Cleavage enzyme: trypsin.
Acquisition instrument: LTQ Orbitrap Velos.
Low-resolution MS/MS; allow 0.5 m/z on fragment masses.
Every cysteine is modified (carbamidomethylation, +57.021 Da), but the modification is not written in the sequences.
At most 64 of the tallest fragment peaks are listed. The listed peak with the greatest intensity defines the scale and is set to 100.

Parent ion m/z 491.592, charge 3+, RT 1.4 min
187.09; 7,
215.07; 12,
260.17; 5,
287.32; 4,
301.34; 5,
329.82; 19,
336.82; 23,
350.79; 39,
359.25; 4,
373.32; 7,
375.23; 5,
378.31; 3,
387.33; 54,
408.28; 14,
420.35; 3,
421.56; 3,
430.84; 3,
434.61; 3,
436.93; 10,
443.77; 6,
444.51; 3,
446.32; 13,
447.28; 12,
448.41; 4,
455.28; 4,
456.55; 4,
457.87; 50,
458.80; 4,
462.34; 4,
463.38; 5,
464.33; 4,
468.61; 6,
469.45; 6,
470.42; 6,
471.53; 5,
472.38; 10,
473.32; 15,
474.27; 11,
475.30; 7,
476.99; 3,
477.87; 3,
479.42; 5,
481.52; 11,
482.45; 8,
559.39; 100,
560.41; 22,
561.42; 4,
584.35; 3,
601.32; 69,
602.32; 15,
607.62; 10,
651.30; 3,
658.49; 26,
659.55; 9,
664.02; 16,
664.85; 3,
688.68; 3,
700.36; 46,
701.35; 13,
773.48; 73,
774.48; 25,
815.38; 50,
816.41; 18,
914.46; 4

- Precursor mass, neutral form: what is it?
  The m/z less the proton mass (1.00728), all multiplied by 3, is 1471.754 Da.

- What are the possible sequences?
  - NPM[Oxidation]ELVDVADLLK (confidence 0.99)

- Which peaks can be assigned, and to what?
  559.39 (y5); 773.48 (y7); 601.32 (b5); 387.33 (y7++); 815.38 (b7); 457.87 (b8++); 700.36 (b6); 350.79 (b6++); 658.49 (y6); 774.48 (y7 isotope); 560.41 (y5 isotope); 329.82 (y6++); 816.41 (b7 isotope); 664.02 (b12++); 602.32 (b5 isotope); 408.28 (b7++); 701.35 (b6 isotope); 607.62 (b11++); 436.93 (y8++); 659.55 (y6 isotope); 373.32 (y3); 470.42 (y4-H2O); 260.17 (y2); 359.25 (b3); 914.46 (b8); 584.35 (b5-NH3)